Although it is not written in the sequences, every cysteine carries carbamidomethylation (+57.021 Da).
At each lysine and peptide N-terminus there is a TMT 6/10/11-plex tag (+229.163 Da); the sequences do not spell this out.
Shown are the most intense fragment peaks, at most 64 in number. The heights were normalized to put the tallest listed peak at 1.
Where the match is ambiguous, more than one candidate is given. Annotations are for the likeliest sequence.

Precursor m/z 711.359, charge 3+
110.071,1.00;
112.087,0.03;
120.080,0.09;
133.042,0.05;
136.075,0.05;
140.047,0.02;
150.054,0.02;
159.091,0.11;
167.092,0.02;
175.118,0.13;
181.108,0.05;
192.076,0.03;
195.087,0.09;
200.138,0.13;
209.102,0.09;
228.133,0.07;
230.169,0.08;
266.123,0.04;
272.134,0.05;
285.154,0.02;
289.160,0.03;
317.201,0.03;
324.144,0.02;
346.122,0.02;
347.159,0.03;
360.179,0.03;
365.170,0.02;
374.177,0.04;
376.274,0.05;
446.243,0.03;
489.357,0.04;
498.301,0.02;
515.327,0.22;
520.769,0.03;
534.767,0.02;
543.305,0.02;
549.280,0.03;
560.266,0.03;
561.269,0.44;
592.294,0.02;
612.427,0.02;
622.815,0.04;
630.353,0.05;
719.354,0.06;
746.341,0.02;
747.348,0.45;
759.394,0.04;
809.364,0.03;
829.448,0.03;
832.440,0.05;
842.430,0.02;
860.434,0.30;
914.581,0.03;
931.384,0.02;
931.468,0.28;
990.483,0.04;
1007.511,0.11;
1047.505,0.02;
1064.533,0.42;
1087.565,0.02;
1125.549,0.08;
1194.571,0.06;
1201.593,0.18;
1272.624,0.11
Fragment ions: {"175.118": "y1 +R", "289.160": "y2 +N", "515.327": "y4 +LI", "630.353": "y5 +D", "759.394": "y6 +E", "1007.511": "y8 +FT", "1064.533": "y9 +G", "1201.593": "y10 +H", "317.201": "b1 +S", "446.243": "b2 +E", "561.269": "b3 +D", "747.348": "b4 +W", "860.434": "b5 +I", "931.468": "b6 +A", "534.767": "b7^2+ +H", "1125.549": "b8 +G", "1272.624": "b9 +F", "809.364": "b12^2+ +TED", "272.134": "y2-NH3", "498.301": "y4-NH3", "990.483": "y8-NH3", "1047.505": "y9-NH3", "592.294": "y10-H2O^2+", "719.354": "a4", "832.440": "a5", "167.092": "int(HG-CO)", "181.108": "int(AH-CO)", "195.087": "int(HG)", "200.138": "int(IN-CO)", "209.102": "int(AH)", "228.133": "int(IN)", "266.123": "int(AHG)", "346.122": "int(TED)", "110.071": "imm H", "112.087": "imm R-NH3", "120.080": "imm F", "159.091": "imm W", "230.169": "cleaved tag"}
Candidate: SEDWIAHGFTEDLINR
Assignment confidence: 99%
Theoretical neutral mass: 2131.0537 Da
Intensity explained: 87%
Bond coverage: 14 of 15

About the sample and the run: The sample was sourced from Nematostella vectensis. Digest: trypsin. These spectra were measured on Q Exactive.